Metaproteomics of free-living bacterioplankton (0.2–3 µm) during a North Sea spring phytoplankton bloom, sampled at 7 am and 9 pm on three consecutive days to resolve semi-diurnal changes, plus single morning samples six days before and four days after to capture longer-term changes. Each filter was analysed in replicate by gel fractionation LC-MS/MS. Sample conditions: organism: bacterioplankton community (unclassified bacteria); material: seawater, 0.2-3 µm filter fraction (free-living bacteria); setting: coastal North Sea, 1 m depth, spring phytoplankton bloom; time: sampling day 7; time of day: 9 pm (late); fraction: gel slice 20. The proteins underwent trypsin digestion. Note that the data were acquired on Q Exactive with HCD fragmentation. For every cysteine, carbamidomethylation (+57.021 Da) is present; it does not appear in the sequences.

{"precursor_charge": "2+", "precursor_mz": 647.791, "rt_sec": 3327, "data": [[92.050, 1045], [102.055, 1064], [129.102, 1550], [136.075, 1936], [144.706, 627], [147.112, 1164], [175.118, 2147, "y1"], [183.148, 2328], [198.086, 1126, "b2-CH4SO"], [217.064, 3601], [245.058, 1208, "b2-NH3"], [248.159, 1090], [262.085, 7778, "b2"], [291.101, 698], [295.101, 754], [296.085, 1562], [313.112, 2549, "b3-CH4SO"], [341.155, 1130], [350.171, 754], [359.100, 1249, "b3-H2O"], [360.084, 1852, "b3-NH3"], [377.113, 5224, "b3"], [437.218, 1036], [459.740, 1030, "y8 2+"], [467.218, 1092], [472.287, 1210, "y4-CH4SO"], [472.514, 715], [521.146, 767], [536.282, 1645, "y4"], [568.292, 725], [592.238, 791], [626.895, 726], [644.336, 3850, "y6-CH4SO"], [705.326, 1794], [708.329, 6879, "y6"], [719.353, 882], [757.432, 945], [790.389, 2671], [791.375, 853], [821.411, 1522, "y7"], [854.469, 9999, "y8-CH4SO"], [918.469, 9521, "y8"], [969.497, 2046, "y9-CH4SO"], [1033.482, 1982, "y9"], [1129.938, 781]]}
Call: M[Oxidation]NDPIGDM[Oxidation]LTR [90%]; else M[Oxidation]NDPLGDM[Oxidation]LTR [10%]
Elemental formula: C51H87N15O20S2
Share of listed intensity explained: 66%
Measured neutral mass: 1293.567 Da
Order taken from the database: M1-N2, G6-D7, M8-T10